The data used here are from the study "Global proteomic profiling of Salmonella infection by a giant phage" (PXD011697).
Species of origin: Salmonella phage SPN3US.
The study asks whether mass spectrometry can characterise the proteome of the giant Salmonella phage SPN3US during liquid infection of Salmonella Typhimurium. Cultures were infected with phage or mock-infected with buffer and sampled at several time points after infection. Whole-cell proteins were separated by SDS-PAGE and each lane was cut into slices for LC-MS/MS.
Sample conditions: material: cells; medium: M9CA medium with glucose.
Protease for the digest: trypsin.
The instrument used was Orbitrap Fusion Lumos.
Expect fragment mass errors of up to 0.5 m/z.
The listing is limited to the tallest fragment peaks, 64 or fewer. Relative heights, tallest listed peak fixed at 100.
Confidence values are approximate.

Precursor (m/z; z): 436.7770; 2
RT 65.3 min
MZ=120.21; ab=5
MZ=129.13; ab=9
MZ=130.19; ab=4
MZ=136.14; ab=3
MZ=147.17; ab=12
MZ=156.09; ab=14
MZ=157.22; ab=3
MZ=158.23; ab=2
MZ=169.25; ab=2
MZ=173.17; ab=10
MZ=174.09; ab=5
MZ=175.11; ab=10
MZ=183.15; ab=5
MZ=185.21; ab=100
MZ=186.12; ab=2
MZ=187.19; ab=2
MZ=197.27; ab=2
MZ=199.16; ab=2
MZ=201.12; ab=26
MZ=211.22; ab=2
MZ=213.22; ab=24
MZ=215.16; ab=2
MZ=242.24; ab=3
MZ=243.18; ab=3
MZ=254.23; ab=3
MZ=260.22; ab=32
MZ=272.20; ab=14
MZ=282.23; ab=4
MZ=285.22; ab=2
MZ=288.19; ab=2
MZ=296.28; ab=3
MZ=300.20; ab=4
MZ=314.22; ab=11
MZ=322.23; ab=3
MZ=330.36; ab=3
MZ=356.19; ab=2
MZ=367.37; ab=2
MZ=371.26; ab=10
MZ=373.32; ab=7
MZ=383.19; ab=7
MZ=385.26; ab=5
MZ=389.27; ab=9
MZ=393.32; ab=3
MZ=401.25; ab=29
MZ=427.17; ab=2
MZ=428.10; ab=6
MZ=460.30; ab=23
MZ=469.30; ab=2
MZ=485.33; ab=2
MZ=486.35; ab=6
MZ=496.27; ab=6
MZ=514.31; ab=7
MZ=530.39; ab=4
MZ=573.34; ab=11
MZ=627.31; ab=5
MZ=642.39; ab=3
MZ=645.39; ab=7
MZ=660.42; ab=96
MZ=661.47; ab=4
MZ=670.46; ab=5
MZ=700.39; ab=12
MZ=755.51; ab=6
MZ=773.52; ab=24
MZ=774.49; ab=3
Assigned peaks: 185.21 a2 | 660.42 y6 | 260.22 y2 | 213.22 b2 | 773.52 y7 | 460.30 y4 | 272.20 a3 | 147.17 y1 | 573.34 y5 | 371.26 y3-H2O | 389.27 y3 | 129.13 y1-H2O | 755.51 y7-H2O | 385.26 a4 | 282.23 b3-H2O | 300.20 b3 | 661.47 y6 isotope | 642.39 y6-H2O | 243.18 y2-NH3 | 242.24 y2-H2O | 774.49 y7 isotope
Sequences that fit:
1. VLSLAELK (confident)
Error: +1.8 ppm; Intensity explained: 62%